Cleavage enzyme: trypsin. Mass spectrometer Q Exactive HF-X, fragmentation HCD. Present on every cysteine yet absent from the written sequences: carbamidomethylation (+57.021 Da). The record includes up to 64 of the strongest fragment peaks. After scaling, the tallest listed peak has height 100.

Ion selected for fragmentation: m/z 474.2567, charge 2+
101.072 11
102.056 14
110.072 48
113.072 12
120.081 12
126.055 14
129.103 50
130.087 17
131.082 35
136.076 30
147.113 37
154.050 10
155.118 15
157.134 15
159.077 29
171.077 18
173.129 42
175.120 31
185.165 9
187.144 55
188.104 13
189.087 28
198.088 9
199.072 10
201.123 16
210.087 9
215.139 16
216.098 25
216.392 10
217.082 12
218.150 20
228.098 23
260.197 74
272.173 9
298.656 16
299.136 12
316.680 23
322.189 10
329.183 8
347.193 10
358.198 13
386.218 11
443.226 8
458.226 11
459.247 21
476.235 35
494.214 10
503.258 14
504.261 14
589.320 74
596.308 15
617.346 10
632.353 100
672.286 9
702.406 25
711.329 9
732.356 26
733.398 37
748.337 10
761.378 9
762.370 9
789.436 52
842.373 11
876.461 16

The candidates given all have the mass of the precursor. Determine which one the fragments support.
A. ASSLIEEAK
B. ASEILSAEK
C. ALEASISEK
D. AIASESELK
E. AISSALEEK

Best fit: A
The matched b and y ions number 9 for A, 5 for B, 2 for C, 3 for D and 3 for E.

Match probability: 99%
Ions assigned:
immonium E 102.056
y1-H2O+ 129.103
y1-NH3+ 130.087
a2+ 131.082
y1+ 147.113
b2+ 159.077
y2-NH3+ 201.123
y2+ 218.150
b3-H2O+ 228.098
y3-H2O+ 329.183
y3+ 347.193
y7-H2O++ 386.218
y4-H2O+ 458.226
y4+ 476.235
y5+ 589.320
y6+ 702.406
y7+ 789.436
y8+ 876.461
Probably mixed in: SEEAHAEDSVMDHHFR, 4+, precursor 474.95. Ions: y1+ 175.120, b2+ 217.082, y2+ 322.189, y3+ 459.247, y4+ 596.308, y5+ 711.329, y6+ 842.373